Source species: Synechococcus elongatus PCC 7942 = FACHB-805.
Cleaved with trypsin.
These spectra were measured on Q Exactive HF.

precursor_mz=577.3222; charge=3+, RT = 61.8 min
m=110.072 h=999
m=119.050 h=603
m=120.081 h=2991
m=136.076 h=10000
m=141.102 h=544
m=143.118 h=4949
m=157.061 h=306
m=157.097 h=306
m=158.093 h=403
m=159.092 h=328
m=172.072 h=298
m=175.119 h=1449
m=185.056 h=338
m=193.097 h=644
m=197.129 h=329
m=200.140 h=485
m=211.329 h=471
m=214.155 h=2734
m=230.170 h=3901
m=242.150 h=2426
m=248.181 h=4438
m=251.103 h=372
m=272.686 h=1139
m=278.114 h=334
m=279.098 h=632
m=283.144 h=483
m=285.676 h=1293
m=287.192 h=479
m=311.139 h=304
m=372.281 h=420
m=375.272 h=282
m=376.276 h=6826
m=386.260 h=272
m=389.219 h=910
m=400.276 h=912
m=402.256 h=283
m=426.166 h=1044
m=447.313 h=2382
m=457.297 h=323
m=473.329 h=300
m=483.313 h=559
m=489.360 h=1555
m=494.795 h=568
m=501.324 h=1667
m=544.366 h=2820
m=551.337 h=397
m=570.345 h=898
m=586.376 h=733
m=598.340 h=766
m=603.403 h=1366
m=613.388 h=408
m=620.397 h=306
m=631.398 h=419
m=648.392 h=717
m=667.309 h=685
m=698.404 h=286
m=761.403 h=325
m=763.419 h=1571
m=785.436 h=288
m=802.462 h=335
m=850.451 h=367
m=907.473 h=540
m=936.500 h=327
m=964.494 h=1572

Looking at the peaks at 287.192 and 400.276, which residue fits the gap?
The difference is 113.084, which corresponds to leucine or isoleucine (L/I), residue mass 113.084.

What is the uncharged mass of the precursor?
Using (m/z − 1.00728) × 3, the mass is 1728.945 Da.

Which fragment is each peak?
mz,ion
136.08,imm Y
376.28,y1
230.17,cleaved tag
120.08,imm F
501.32,b3
964.49,b8
763.42,b5
489.36,y2
603.40,y3
400.28,b2
586.38,y3-NH3
648.39,b4
483.31,b3-H2O
907.47,b7
287.19,b1
372.28,a2
850.45,b6
278.11,YN internal
936.50,a8
620.40,a4
473.33,a3

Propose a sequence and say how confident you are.
(+229.16)-GLTFDSGGYNIK(+229.16)
Match probability: 0.99
Alternative assignments: -

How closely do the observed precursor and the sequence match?
The deviation from the calculated m/z of 577.3224 is -0.3 ppm.

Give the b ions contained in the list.
b1, b2, b3, b4, b5, b6, b7 and b8.

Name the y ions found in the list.
y1, y2 and y3.